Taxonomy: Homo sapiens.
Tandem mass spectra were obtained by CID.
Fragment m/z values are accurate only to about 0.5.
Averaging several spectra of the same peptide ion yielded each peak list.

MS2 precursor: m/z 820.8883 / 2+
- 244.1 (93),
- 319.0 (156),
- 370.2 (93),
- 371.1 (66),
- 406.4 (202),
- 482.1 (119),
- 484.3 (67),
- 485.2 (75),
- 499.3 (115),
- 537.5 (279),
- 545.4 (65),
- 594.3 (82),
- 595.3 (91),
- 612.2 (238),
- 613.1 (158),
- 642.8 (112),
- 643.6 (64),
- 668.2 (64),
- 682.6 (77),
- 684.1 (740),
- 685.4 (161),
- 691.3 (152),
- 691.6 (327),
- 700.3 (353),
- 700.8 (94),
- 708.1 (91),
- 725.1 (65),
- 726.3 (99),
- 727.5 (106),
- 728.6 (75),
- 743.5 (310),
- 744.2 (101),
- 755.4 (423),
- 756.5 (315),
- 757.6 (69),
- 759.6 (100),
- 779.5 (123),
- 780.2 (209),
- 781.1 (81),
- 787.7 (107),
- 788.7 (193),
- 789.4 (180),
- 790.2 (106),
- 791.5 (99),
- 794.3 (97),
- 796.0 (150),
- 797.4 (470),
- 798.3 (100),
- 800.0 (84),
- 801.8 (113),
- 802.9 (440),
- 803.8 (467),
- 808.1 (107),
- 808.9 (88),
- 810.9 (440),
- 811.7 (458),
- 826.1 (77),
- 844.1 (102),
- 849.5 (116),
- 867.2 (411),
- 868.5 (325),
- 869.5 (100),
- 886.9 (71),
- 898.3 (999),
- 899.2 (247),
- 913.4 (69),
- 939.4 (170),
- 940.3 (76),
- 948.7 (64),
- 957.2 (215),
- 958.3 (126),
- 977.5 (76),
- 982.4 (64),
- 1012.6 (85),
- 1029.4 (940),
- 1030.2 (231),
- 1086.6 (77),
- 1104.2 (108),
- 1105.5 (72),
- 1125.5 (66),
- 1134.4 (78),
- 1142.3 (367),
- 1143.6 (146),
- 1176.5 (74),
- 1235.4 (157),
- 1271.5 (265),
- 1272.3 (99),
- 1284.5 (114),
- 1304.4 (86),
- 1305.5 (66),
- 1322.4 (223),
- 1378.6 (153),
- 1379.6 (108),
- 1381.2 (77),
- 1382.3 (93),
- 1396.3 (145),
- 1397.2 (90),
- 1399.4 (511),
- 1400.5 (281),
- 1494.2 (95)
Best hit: LQQELMTLM[+15.9949]MSGDK
Assignment confidence: near certain, 98%
Other contenders: none found
Elemental formula: C67H117N17O24S3
Intensity explained: 48%
Bonds covered: 9 of 13
Protein match: Ubiquitin-conjugating enzyme E2 C (UBE2C, O00762)
Position in protein: 35-48
Species: Homo sapiens
Order not shown by the fragments: L1-Q2, M9-M10, G12-K14
Fragment assignments: 898.3 = y8; 1029.4 = y9; 684.1 = y6; 1399.4 = y12; 797.4 = y7; 811.7 = p-H2O++; 1142.3 = y10; 700.3 = y12++; 743.5 = b6; 1400.5 = y12 13C; 1271.5 = y11; 899.2 = y8 13C; 612.2 = b5; 1322.4 = b11; 957.2 = b8; 780.2 = y7-NH3; 939.4 = b8-H2O; 1235.4 = b10; 319.0 = y3; 958.3 = b8 13C; 482.1 = b4-NH3; 499.3 = b4; 798.3 = y7 13C; 726.3 = b6-NH3; 1272.3 = y11 13C; 370.2 = b3; 244.1 = y2-H2O; 595.3 = b5-NH3; 1304.4 = b11-H2O; 594.3 = b5-H2O; 781.1 = y7-NH3 13C; 1086.6 = b9-H2O; 1125.5 = y10-NH3; 725.1 = b6-H2O